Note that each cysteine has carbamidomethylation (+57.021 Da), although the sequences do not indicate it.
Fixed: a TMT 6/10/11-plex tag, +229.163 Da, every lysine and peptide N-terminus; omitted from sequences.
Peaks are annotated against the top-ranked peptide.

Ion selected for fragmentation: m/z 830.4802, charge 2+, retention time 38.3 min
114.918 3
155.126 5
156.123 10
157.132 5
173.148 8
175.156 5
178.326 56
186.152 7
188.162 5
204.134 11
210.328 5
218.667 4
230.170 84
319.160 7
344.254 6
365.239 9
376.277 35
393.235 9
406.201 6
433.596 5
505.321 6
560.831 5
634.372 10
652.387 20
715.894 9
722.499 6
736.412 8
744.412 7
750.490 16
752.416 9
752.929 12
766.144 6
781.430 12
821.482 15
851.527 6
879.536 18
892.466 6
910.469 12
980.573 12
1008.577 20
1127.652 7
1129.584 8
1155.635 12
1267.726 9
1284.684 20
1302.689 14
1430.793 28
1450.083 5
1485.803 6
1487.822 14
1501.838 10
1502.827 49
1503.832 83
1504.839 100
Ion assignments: cleaved tag = 230.17 | y1 = 376.28 | y3 = 652.39 | b4 = 1008.58 | b6 = 1284.68 | b3 = 879.54 | b2 = 750.49 | precursor-H2O++ = 821.48 | y4 = 781.43 | b5 = 1155.64 | y5 = 910.47 | y6++ = 634.37 | y6 = 1267.73 | b1 = 393.24 | a1 = 365.24 | a5 = 1127.65 | a3 = 851.53 | a2 = 722.50 | y2 = 505.32 | y5-H2O = 892.47
Candidate peptides:
1. YKEEFEK	0.99
Mods: only the fixed ones
Theoretical neutral mass: 1658.9488 Da
Cleavages seen: 6 of 6
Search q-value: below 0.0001
Protein: LIM and SH3 domain protein 1 (LASP1, Q14847)
Taxon: Homo sapiens
Residues the ladder does not order: none

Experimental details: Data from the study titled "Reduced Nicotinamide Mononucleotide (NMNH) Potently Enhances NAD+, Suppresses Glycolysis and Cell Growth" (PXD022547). The sample derives from Homo sapiens. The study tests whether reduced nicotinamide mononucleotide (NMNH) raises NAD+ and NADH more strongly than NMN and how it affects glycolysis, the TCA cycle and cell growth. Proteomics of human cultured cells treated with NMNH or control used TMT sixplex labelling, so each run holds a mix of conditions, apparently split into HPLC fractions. Sample conditions: material: cultured cells. Protease used: trypsin. MS instrument: Orbitrap Fusion Lumos | fragmentation: HCD.